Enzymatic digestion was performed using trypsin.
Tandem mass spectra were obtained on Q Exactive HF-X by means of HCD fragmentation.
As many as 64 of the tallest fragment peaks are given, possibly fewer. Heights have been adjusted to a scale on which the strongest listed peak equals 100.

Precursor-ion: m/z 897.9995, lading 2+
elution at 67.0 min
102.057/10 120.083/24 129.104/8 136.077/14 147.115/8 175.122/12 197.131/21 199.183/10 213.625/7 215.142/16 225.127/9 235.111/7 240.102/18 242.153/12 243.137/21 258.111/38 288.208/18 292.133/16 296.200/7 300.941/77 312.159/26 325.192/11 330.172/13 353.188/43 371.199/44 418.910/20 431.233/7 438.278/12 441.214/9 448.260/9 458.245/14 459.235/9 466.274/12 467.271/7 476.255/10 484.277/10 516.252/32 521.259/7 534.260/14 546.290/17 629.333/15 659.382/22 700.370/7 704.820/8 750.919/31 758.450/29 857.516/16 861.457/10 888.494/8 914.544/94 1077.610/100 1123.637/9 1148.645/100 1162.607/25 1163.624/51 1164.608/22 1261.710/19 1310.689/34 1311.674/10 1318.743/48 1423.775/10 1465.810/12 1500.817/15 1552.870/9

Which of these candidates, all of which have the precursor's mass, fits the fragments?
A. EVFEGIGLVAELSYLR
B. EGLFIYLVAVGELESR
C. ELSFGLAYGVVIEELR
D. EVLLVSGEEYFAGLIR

Answer: C (ELSFGLAYGVVIEELR).

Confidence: 0.99
Peak annotations: 1148.65 y10; 1077.61 y9; 914.54 y8; 1318.74 y12; 516.25 b5-18; 758.45 y6; 312.16 b3-18; 120.08 imm F; 659.38 y5; 243.14 b2; 1261.71 y11; 288.21 y2; 546.29 y4; 857.52 y7; 292.13 int. SFG; 215.14 a2; 629.33 b6-18; 534.26 b5; 136.08 imm Y; 330.17 b3; 175.12 y1; 1465.81 y13; 242.15 int. GLA; 102.06 a1; 1552.87 y14; 459.24 b4-18; 225.13 b2-18; 700.37 b7-18; 235.11 int. SF